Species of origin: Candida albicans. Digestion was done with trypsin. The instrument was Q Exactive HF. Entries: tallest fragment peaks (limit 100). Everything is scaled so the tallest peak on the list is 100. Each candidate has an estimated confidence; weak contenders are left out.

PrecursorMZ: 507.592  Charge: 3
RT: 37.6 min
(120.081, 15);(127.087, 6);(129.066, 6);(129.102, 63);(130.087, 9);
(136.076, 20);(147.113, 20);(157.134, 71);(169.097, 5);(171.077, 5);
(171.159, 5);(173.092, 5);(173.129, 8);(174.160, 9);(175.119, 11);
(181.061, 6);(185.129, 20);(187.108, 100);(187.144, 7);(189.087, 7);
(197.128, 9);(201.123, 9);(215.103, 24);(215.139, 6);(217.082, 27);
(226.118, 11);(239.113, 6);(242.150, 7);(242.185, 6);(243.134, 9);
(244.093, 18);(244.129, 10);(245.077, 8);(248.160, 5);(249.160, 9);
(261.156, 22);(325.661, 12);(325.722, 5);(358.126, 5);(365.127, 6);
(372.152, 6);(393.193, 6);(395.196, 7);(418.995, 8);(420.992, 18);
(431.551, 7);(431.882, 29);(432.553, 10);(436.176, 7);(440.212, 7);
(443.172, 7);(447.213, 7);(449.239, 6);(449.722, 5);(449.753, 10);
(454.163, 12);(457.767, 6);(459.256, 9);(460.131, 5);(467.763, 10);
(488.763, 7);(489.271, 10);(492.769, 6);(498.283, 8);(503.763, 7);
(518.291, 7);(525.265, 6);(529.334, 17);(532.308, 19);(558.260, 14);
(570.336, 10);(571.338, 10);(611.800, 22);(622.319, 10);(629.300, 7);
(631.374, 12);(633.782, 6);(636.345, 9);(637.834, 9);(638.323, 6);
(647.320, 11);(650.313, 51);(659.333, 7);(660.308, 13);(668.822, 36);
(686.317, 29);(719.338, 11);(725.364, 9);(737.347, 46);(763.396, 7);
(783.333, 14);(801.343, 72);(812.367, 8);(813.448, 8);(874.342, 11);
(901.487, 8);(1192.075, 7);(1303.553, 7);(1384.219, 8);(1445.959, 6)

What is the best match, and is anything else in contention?
* ALNSEDKLPYENK 99%

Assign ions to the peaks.
y1-H2O 129.102 | y1-NH3 130.087 | immonium Y 136.076 | y1 147.113 | a2 157.134 | b2 185.129 | y2-NH3 244.129 | y2 261.156 | y5++ 325.661 | y8++ 503.763 | y10++ 611.800 | y5 650.313 | y11-NH3++ 660.308 | y11++ 668.822 | y12++ 725.364 | y6 763.396

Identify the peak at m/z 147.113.
m/z 147.113 is due to y1, that is, the last residue (K), charge 1+.

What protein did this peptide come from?
Non-histone chromosomal protein 6 (NHP6, Q9UVL1), residues 59 to 71.